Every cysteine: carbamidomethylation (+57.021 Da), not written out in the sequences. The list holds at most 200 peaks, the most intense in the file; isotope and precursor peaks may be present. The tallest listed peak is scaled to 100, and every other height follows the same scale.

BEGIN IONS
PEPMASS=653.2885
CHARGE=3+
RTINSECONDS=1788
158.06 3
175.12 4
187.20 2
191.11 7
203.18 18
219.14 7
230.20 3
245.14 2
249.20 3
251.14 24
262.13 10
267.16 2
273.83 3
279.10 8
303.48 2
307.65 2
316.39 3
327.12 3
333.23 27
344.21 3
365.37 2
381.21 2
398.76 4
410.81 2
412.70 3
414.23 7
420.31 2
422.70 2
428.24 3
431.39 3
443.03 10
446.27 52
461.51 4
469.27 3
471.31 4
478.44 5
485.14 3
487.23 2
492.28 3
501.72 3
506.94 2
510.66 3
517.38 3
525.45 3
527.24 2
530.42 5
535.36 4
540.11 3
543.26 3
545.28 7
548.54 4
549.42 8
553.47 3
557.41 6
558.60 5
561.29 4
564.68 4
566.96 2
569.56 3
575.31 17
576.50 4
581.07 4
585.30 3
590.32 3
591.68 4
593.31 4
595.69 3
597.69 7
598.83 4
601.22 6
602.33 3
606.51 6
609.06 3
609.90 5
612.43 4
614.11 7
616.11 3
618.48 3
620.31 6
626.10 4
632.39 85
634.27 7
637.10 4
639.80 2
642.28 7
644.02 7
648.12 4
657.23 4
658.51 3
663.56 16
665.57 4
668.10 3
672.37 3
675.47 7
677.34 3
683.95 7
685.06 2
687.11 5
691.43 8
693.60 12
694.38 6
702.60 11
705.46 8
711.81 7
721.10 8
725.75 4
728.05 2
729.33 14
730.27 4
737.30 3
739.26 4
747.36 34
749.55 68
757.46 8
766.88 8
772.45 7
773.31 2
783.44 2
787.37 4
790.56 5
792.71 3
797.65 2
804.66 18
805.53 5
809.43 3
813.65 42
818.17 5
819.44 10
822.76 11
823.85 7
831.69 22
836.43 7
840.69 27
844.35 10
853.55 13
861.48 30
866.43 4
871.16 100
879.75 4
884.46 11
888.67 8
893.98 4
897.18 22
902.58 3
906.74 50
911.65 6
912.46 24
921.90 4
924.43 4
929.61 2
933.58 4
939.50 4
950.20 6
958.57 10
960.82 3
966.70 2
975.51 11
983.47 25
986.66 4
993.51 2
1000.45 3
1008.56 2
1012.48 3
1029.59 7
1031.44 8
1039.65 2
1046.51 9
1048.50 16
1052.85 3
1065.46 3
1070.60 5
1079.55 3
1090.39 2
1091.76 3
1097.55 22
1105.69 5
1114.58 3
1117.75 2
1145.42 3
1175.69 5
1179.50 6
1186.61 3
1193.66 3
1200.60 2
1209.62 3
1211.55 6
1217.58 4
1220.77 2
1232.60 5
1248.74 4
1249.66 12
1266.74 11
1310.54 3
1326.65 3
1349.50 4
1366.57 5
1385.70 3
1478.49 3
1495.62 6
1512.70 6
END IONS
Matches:
#1 FMFEHGYANNDGELASR, high
Modifications: none
Calculated monoisotopic mass: 1956.8425 Da
Precursor error: +0.6 ppm
Matched intensity: 42%
Cleavages seen: 14 of 16
Order not shown by the fragments: F1-M2, F3-E4
Peak identities: y1 = 175.12; a2 = 251.14; y2 = 262.13; b2 = 279.10; y3 = 333.23; y4 = 446.27; b9^2 = 549.42; y5 = 575.31; y5+i = 576.50; y6 = 632.39; y13-18^2 = 693.60; y13^2 = 702.60; y7-18 = 729.33; y7-18+i = 730.27; y7 = 747.36; b6 = 749.55; b14-18^2 = 804.66; b14^2 = 813.65; y15^2 = 840.69; y8 = 861.48; a7 = 884.46; y16-18^2 = 897.18; b7 = 912.46; y9 = 975.51; b8 = 983.47; y10 = 1046.51; b9 = 1097.55; y11 = 1209.62; b10 = 1211.55; y12 = 1266.74; b11 = 1326.65; b13 = 1512.70

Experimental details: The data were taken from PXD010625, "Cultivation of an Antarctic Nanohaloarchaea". The protease used was trypsin. The mass spectrometer used for acquisition was Orbitrap Fusion Lumos. Fragments were measured at unit resolution, so match them within 0.5 m/z.